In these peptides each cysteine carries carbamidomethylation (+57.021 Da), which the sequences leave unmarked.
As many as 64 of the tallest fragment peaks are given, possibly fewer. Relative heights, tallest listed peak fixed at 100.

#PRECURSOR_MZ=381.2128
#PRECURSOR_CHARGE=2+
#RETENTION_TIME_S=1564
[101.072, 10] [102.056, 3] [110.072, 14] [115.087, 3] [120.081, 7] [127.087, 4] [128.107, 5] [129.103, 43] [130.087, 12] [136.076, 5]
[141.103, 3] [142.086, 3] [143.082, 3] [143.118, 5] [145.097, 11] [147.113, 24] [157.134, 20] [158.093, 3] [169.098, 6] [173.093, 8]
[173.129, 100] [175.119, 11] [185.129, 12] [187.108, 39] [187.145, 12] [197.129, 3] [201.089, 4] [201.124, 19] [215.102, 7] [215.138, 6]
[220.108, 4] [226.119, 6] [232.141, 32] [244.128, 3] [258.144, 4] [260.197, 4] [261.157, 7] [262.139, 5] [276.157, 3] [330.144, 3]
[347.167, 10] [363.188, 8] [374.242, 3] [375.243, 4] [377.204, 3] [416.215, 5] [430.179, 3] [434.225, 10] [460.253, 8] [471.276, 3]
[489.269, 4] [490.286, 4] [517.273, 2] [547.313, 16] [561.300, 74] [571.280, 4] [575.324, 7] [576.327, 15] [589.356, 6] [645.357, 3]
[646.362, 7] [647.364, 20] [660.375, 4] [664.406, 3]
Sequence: TVTLDGR
Estimated confidence: very strong
Other contenders: none close
Elemental formula: C31H56N10O12
Calculated mass: 760.4079 Da
Precursor mass error: +4.1 ppm
Share of listed intensity explained: 38%
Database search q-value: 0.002
Protein: Flavin reductase (NADPH) (BLVRB, P30043)
Protein's organism: Homo sapiens
Observed mass: 760.411 Da
Cleavage: one end was not made by the enzyme
Annotated peaks:
173.129 → a2
561.300 → y5
232.141 → y2
201.124 → b2
175.119 → y1
347.167 → y3
460.253 → y4
660.375 → y6
158.093 → y1-NH3
330.144 → y3-NH3

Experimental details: Biological source: Homo sapiens. Recorded for this sample: run type: pooled QC; method: Q Exactive HF-X, label-free data-dependent acquisition, unfractionated. The enzyme used for digestion was trypsin. Fragmentation was done with HCD.